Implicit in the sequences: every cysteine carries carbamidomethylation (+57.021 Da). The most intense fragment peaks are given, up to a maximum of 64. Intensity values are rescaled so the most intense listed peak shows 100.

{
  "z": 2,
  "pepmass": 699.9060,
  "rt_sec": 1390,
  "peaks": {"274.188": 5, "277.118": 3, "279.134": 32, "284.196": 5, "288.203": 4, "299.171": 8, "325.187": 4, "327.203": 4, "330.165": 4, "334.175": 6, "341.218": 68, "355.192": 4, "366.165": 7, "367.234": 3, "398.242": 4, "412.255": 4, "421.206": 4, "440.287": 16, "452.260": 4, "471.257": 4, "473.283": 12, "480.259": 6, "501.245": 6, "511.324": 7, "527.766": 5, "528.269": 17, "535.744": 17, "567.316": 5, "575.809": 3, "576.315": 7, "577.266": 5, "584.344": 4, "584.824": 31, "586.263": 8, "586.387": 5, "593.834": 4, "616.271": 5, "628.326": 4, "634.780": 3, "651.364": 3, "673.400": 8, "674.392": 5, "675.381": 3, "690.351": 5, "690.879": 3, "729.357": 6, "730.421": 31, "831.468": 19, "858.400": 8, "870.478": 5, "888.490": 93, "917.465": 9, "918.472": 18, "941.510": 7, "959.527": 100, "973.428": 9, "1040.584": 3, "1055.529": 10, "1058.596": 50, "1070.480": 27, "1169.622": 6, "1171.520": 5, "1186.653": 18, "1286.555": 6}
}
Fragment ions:
m/z 288.203: y2
m/z 473.283: y4
m/z 673.400: y6
m/z 730.421: y7
m/z 831.468: y8
m/z 888.490: y9
m/z 959.527: y10
m/z 1058.596: y11
m/z 1186.653: y12
m/z 593.834: y12++
m/z 341.218: b3
m/z 440.287: b4
m/z 511.324: b5
m/z 870.478: y9-H2O
m/z 941.510: y10-H2O
m/z 471.257: y10-H2O++
m/z 1040.584: y11-H2O
m/z 1169.622: y12-NH3
m/z 584.824: y12-H2O++
m/z 299.171: internal QVA
m/z 327.203: internal VQV
m/z 398.242: internal VQVA
m/z 412.255: internal LGQI
Ranking:
  LVQVAGTGSLGQIR - firm
PTMs: none
Chemical formula: C60H107N19O19
Mass error: -1.2 ppm
Intensity explained: 63%
Bonds covered: 9 of 13
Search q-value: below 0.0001
Protein: Methyltransferase type 12 domain-containing protein (MXAN_4620, Q1D3I5)
Residues: 669-682
Organism: Myxococcus xanthus
Neutral mass: 1397.797 Da
Order not fixed by the main ion series: L1-V2, S9-L10, G11-Q12, I13-R14

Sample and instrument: The origin of the sample is Myxococcus xanthus DK 1622. Recorded for this sample: strain: DK1622 background; material: cells. Peptides were generated by digestion with trypsin. Run on Orbitrap Exploris 480, fragmented with HCD.